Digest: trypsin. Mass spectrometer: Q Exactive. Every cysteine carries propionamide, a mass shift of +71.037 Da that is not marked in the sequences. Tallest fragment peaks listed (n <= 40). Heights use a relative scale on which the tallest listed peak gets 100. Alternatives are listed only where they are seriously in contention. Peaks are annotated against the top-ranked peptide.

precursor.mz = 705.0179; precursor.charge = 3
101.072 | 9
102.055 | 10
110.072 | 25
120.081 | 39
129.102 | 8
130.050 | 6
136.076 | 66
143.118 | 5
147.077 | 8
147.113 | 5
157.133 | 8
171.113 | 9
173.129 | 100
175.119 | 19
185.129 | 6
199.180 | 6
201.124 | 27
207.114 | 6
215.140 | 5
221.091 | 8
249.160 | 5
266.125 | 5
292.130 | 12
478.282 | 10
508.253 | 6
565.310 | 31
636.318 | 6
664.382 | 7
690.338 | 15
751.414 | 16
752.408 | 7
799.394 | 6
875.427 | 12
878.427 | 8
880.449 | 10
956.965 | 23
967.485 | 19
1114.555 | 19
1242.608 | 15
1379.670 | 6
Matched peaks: 101.072 imm(Q) | 102.055 imm(E) | 110.072 imm(H) | 120.081 imm(F) | 136.076 imm(Y) | 157.133 int(AL-CO) | 173.129 a2 | 175.119 y1 | 185.129 int(AL) | 201.124 b2 | 221.091 int(YG) | 266.125 int(HQ) | 292.130 int(YGA) | 478.282 y4 | 508.253 int(LEHQ) | 565.310 y5 | 664.382 y6 | 690.338 y12++ | 751.414 y7 | 875.427 y16++ | 880.449 y8 | 956.965 y17++ | 967.485 y9 | 1114.555 y10 | 1242.608 y11 | 1379.670 y12
Putative peptide: SLYGALEHQFSESVSGFVR (prob. 99%)
Elemental formula: C95H141N25O30
Monoisotopic mass: 2112.0276 Da
Error: +2.0 ppm
Share of listed intensity explained: 85%
Cleavages seen: 12 of 18
Order not shown by the fragments: S1-L2, G4-E7, G16-V18